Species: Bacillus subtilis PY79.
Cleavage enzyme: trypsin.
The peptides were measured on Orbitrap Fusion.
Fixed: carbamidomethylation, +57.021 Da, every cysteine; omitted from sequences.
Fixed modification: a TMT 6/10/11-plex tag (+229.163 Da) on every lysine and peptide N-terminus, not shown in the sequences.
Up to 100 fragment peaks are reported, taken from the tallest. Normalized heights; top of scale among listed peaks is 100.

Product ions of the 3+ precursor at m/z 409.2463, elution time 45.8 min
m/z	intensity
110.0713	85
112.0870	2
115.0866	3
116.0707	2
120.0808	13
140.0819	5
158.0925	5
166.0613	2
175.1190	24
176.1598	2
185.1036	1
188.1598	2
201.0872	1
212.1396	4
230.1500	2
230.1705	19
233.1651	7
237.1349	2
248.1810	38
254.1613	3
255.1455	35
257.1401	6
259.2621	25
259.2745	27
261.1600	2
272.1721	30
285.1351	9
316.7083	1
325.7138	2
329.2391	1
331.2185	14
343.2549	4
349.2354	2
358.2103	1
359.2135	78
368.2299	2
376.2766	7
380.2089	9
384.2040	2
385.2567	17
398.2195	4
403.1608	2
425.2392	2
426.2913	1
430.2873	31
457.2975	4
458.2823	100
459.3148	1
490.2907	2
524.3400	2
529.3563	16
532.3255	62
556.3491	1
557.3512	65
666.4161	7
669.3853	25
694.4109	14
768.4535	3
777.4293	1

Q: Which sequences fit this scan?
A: EVVHFIPR (confidence 99%)

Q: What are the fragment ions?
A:
110.07 H immonium
112.09 R-NH3 immonium
120.08 F immonium
158.09 y_1-NH3
175.12 y_1
230.17 cleaved tag
233.17 internal FI-CO
237.13 internal VH
254.16 y_2-H2O
255.15 y_2-NH3
257.14 internal HF-CO
261.16 internal FI
272.17 y_2
285.14 internal HF
331.22 a_1
358.21 internal FIP
359.21 b_1
368.23 y_3-NH3
384.20 internal VHF
385.26 y_3
398.22 internal HFI
430.29 a_2
458.28 b_2
529.36 a_3
532.33 y_4
557.35 b_3
666.42 a_4
669.39 y_5
694.41 b_4
768.45 y_6

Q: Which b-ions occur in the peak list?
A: b1, b2, b3 and b4.

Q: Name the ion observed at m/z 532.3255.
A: The signal at m/z 532.3255 corresponds to y_4, namely the last 4 residues (FIPR), charge 1+.

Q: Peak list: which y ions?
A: y1, y2, y3, y4, y5 and y6.